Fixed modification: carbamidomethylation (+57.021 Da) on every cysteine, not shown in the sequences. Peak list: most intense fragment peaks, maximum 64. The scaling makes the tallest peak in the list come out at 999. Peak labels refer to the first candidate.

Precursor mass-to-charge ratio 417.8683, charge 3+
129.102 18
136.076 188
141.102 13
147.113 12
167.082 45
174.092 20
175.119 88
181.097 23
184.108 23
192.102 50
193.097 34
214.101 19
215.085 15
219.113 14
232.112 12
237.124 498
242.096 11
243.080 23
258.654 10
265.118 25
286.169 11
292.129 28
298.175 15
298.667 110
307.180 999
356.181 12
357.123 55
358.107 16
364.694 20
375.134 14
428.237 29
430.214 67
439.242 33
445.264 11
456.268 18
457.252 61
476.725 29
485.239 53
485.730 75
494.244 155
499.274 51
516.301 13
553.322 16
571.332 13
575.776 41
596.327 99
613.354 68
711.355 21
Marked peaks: 136.076: imm. Y, 175.119: y1, 237.124: a2, 258.654: y4²⁺, 265.118: b2, 292.129: int YQ, 298.667: y5-NH3²⁺, 307.180: y5²⁺, 356.181: y6-NH3²⁺, 364.694: y6²⁺, 375.134: int QMD, 428.237: y3-NH3, 430.214: y7²⁺, 439.242: int PANR, 445.264: y3, 485.239: y8-H2O²⁺, 485.730: y8-NH3²⁺, 494.244: y8²⁺, 499.274: y4-NH3, 516.301: y4, 575.776: y9²⁺, 596.327: y5-NH3, 613.354: y5, 711.355: y6-NH3
Interpretation: TYQMDPANRR
Probability correct: 99%
Precursor mass error: +0.4 ppm
Share of listed intensity explained: 83%
Cleavages seen: 8 of 9
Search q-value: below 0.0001
Protein match: Delta-aminolevulinic acid dehydratase (hemB, A0AA86DXA6)

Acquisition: The study covers Sulfurospirillum multivorans and Sulfurospirillum cavolei NBRC 109482. Cells lysed by bead mill; crude extract run briefly into SDS gel, band excised, reduced, alkylated, trypsin digested, ZipTip desalted; nano-LC C18 90 min gradient, Orbitrap Fusion DDA with HCD. The sample: material: cells; extract: crude extract, short SDS gel cleanup. Proteins were proteolysed with trypsin. How were the spectra acquired? On Orbitrap Fusion, using HCD.